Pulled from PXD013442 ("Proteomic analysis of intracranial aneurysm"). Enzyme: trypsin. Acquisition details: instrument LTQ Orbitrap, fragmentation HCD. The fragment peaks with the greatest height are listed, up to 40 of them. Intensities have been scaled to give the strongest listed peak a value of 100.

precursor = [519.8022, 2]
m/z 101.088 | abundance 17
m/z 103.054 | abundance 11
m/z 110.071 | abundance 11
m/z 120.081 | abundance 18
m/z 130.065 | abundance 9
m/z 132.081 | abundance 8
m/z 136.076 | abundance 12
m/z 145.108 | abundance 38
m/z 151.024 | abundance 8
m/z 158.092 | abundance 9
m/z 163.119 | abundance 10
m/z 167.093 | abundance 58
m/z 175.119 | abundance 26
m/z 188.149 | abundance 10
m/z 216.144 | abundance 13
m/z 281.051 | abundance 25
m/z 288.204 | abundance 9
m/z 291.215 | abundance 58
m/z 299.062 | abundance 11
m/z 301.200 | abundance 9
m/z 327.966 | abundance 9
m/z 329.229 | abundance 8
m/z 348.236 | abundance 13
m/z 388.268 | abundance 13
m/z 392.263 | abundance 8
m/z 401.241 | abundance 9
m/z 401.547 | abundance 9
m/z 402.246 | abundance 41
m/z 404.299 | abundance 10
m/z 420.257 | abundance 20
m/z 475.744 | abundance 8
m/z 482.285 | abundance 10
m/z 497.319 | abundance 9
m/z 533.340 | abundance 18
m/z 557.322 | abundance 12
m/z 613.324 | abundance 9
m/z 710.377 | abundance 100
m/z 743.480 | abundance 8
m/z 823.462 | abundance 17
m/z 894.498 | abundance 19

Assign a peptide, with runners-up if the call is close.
{"(itraq4)-ALPMH(cam)IR": 0.90}

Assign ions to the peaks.
175.119 [y1], 288.204 [y2], 482.285 [y3], 613.324 [y4], 710.377 [y5], 823.462 [y6], 216.144 [b1], 329.229 [b2], 557.322 [b4], 158.092 [y1-NH3], 188.149 [a1], 110.071 [imm H], 145.108 [cleaved tag]

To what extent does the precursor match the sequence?
Theoretical m/z 519.8036; mass error -2.7 ppm.

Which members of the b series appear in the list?
b1, b2 and b4.

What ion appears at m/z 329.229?
Ion: b2. m/z: 329.229. Corresponds to the first 2 residues (AL), charge 1+.